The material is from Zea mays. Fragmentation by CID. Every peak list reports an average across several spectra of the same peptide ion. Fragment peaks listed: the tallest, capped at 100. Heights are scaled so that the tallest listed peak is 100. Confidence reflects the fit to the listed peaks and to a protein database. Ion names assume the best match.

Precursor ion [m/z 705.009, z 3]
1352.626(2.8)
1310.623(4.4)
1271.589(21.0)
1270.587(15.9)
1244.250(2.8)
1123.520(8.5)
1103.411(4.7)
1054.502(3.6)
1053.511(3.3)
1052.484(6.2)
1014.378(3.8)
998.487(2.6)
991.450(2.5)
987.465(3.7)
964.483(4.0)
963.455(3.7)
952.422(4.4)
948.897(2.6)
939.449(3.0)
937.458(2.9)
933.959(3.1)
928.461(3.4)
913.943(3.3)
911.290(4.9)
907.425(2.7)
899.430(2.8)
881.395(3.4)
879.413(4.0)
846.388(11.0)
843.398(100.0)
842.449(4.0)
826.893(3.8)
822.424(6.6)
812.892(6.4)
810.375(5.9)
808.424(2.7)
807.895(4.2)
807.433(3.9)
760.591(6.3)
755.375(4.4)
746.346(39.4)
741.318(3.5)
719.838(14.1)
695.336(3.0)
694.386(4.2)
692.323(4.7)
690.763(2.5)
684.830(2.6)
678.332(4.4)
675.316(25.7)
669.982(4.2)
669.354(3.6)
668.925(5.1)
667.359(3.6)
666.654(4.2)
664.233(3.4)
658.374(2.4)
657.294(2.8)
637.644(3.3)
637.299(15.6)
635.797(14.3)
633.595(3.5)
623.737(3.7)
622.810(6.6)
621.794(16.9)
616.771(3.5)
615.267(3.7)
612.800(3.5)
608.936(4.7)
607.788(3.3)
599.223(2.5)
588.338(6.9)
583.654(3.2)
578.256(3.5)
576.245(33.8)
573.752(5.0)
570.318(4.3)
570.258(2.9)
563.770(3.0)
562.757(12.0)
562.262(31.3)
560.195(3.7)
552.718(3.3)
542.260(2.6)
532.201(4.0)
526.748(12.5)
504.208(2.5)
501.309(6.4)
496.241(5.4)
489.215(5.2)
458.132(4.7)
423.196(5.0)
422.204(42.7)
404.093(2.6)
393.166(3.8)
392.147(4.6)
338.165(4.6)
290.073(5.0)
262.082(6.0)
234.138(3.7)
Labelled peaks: 489.215 -> y4, 576.245 -> y5, 675.316 -> y6, 338.165 -> y6++, 746.346 -> y7, 843.398 -> y8, 422.204 -> y8++, 694.386 -> b6, 822.424 -> b8, 937.458 -> b9, 1052.484 -> b10, 526.748 -> b10++, 1123.520 -> b11, 562.262 -> b11++, 1270.587 -> b12, 635.797 -> b12++, 719.838 -> b14++, 812.892 -> b16++, 657.294 -> y6-H2O, 562.757 -> b11++ isotope, 1271.589 -> b12 isotope
Putative peptide: PLTRPEAGN[Deamidated]DAFPAVSPC[Carbamidomethyl]GR
Confidence: 99%
Molecular formula: C90H141N27O30S; Share of listed intensity explained: 55%; Backbone bonds with an ion: 10 of 19